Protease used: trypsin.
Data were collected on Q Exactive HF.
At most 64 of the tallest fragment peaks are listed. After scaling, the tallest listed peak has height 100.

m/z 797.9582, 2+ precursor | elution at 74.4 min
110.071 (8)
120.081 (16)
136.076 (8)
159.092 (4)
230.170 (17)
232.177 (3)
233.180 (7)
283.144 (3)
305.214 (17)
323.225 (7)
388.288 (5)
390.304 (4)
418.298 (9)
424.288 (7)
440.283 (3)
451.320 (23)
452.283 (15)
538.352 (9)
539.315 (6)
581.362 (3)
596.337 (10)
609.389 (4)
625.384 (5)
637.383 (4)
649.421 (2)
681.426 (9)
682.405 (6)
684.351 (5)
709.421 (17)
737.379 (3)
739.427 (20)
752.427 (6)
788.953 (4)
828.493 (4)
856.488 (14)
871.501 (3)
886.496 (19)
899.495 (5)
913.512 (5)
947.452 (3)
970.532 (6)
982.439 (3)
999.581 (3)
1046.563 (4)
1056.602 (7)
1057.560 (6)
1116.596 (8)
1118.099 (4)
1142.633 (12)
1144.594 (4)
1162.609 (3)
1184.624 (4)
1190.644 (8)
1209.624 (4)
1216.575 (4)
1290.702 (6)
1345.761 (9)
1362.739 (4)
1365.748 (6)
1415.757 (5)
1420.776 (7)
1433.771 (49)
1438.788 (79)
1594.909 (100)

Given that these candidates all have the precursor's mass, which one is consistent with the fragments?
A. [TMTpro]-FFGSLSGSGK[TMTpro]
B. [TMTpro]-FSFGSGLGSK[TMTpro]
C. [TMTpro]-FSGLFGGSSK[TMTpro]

It is C, [TMTpro]-FSGLFGGSSK[TMTpro]. Count of matched b and y ions: 5 for A, 7 for B and 17 for C.

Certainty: 0.99
Marked peaks:
precursor 1594.909
y1 451.320
y5 739.427
y6 886.496
whole tag 305.214
b4 709.421
immonium F 120.081
b1 452.283
b5 856.488
b3 596.337
a4 681.426
y2 538.352
a9 1116.596
y8 1056.602
a1 424.288
b2 539.315
y4 682.405
b8 1057.560
b7 970.532
b6 913.512
y3 625.384
a5 828.493
b9 1144.594
precursor-H2O++ 788.953
y7 999.581